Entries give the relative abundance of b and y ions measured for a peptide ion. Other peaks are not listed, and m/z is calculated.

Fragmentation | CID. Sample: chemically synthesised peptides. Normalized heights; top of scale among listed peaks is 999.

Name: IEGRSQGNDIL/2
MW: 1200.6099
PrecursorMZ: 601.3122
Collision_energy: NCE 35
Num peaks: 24
243.134 75 b2
245.186 55 y2
272.148 2 b5++
300.155 7 b3
360.213 13 y3
421.709 2 b8++
456.257 77 b4
474.256 6 y4
479.223 664 b9++
480.249 25 y9++
531.277 23 y5
535.765 999 b10++
543.289 32 b5
544.770 87 y10++
659.336 22 y6
671.347 106 b6
728.369 22 b7
746.368 25 y7
842.411 54 b8
902.469 3 y8
957.438 250 b9
959.490 154 y9
1070.522 24 b10
1088.533 12 y10

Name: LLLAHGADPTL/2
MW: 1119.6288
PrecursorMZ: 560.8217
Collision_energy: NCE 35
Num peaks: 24
227.175 157 b2
233.150 67 y2
303.192 1 b6++
330.202 558 y3
340.259 38 b3
391.196 2 y8++
396.224 5 b8++
411.297 22 b4
445.229 210 y4
447.738 92 y9++
495.274 999 b10++
504.280 44 y10++
516.266 9 y5
548.355 51 b5
573.288 19 y6
605.377 10 b6
676.414 246 b7
710.347 53 y7
781.384 118 y8
791.441 929 b8
888.494 65 b9
894.468 429 y9
989.541 150 b10
1007.552 21 y10

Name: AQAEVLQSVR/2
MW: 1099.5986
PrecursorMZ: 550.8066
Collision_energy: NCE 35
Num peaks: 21
175.119 50 y1
200.103 268 b2
271.140 129 b3
274.187 89 y2
301.685 2 y5++
351.219 3 y6++
361.219 342 y3
400.183 112 b4
415.740 1 y7++
451.259 28 y8++
489.278 348 y4
499.251 218 b5
515.288 46 y9++
602.362 508 y5
612.335 202 b6
701.430 305 y6
740.394 190 b7
827.426 77 b8
830.473 338 y7
901.510 999 y8
926.494 59 b9

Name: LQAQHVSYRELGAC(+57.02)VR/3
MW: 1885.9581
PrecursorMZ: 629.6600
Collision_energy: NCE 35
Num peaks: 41
242.150 48 b2
253.131 2 y4++
274.187 3 y2
313.187 21 b3
338.184 2 y6++
339.190 2 b6++
434.218 6 y3
441.246 7 b4
464.238 3 b8++
480.756 13 y8++
505.255 6 y4
542.288 24 b9++
562.277 66 y5
562.287 66 y9++
578.305 27 b5
605.803 187 y10++
606.810 58 b10++
655.338 150 y11++
663.352 40 b11++
675.361 22 y6
677.373 38 b6
691.862 8 b12++
723.867 299 y12++
727.381 11 b13++
764.405 6 b7
787.896 119 y13++
804.403 21 y7
807.396 15 b14++
823.415 999 y14++
856.930 11 b15++
887.444 46 y15++
927.468 4 b8
960.504 1 y8
1083.569 3 b9
1123.568 1 y9
1210.600 1 y10
1212.612 1 b10
1309.668 1 y11
1382.718 1 b12
1446.727 1 y12
1453.755 1 b13

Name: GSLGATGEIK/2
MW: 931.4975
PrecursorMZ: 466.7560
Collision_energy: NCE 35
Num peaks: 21
145.061 17 b2
147.113 36 y1
258.145 57 b3
260.197 100 y2
274.158 1 y5++
309.676 2 y6++
315.166 95 b4
338.187 1 y7++
386.203 242 b5
389.239 28 y3
394.729 931 y8++
438.245 32 y9++
446.261 233 y4
487.251 79 b6
544.273 18 b7
547.309 431 y5
618.346 279 y6
673.315 59 b8
675.367 999 y7
786.399 101 b9
788.451 122 y8

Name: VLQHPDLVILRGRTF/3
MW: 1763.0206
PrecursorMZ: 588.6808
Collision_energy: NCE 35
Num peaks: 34
166.086 6 y1
212.121 12 y3++
213.160 60 b2
267.134 10 y2
288.169 4 b5++
341.218 43 b3
375.224 14 y6++
402.224 16 b7++
423.235 27 y3
431.767 11 y7++
478.277 117 b4
480.257 25 y4
481.301 38 y8++
508.300 33 b9++
537.843 352 y9++
575.330 63 b5
595.356 37 y10++
636.358 15 y5
643.883 833 y11++
671.404 17 b12++
690.357 59 b6
712.412 999 y12++
749.442 24 y6
749.454 24 b13++
776.441 608 y13++
803.441 23 b7
832.983 51 y14++
862.526 9 y7
902.509 11 b8
961.594 5 y8
1015.594 5 b9
1074.678 15 y9
1189.705 3 y10
1286.758 1 y11

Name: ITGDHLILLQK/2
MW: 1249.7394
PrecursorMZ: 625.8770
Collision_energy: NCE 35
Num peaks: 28
215.139 40 b2
272.160 3 b3
275.171 81 y2
319.169 1 b6++
364.257 9 y6++
375.711 2 b7++
387.187 57 b4
388.255 157 y3
432.253 13 b8++
432.787 200 y7++
488.795 21 b9++
490.300 50 y8++
501.340 376 y4
518.811 567 y9++
524.246 149 b5
552.824 20 b10++
569.335 999 y10++
614.424 272 y5
637.330 182 b6
727.508 276 y6
750.414 366 b7
863.499 391 b8
864.567 397 y7
976.583 347 b9
979.594 34 y8
1036.615 331 y9
1104.641 231 b10
1137.663 55 y10

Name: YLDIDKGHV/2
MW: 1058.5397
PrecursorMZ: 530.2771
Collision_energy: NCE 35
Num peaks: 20
255.145 22 y2
277.155 235 b2
278.148 33 y5++
312.167 47 y3
334.690 16 y6++
392.182 612 b3
392.203 612 y7++
403.208 1 b7++
440.262 167 y4
448.745 220 y8++
471.738 501 b8++
505.266 36 b4
555.289 215 y5
620.293 83 b5
668.373 198 y6
748.388 11 b6
783.400 999 y7
805.409 24 b7
896.484 34 y8
942.468 32 b8

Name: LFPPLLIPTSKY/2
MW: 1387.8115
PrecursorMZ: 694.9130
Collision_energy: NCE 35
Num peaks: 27
261.160 11 b2
310.176 1 y2
354.700 1 y6++
358.213 2 b3
397.208 1 y3
411.242 1 y7++
455.265 1 b4
467.784 1 y8++
498.256 1 y4
516.310 2 y9++
564.837 999 y10++
568.349 2 b5
595.309 40 y5
604.376 1 b11++
638.371 3 y11++
681.433 5 b6
708.393 6 y6
794.517 35 b7
821.477 3 y7
891.570 1 b8
934.561 1 y8
992.618 1 b9
1031.614 16 y9
1079.650 2 b10
1128.666 57 y10
1207.745 1 b11
1275.735 1 y11

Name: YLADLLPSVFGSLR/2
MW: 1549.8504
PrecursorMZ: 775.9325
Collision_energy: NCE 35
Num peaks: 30
277.155 29 b2
288.203 4 y2
348.192 14 b3
375.235 8 y3
383.216 1 y7++
432.257 37 y4
463.219 76 b4
488.285 5 y9++
544.827 1 y10++
576.303 160 b5
579.325 87 y5
602.340 3 y11++
637.859 8 y12++
678.393 17 y6
689.387 552 b6
694.401 2 y13++
765.425 22 y7
786.440 7 b7
862.478 999 y8
873.472 6 b8
972.540 39 b9
975.562 318 y9
1088.646 60 y10
1119.609 18 b10
1176.630 6 b11
1203.673 49 y11
1263.662 5 b12
1274.710 67 y12
1376.746 4 b13
1387.794 1 y13

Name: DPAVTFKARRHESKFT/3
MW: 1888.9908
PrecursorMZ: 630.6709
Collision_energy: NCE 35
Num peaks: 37
198.118 1 y3++
213.087 29 b2
241.634 4 y4++
267.134 54 y2
284.124 127 b3
306.155 1 y5++
374.685 2 y6++
380.205 1 b7++
383.193 35 b4
395.229 6 y3
415.724 2 b8++
482.261 32 y4
484.240 17 b5
493.775 15 b9++
530.786 16 y8++
566.305 37 y9++
630.352 2 y10++
631.309 4 b6
640.355 17 b11++
703.886 132 y11++
704.876 135 b12++
748.362 41 y6
748.392 41 b13++
754.410 999 y12++
759.404 7 b7
803.944 373 y13++
812.439 441 b14++
830.441 72 b8
839.463 310 y14++
885.974 130 b15++
887.989 23 y15++
904.464 4 y7
986.542 5 b9
1060.565 2 y8
1131.602 1 y9
1142.643 1 b10
1279.702 1 b11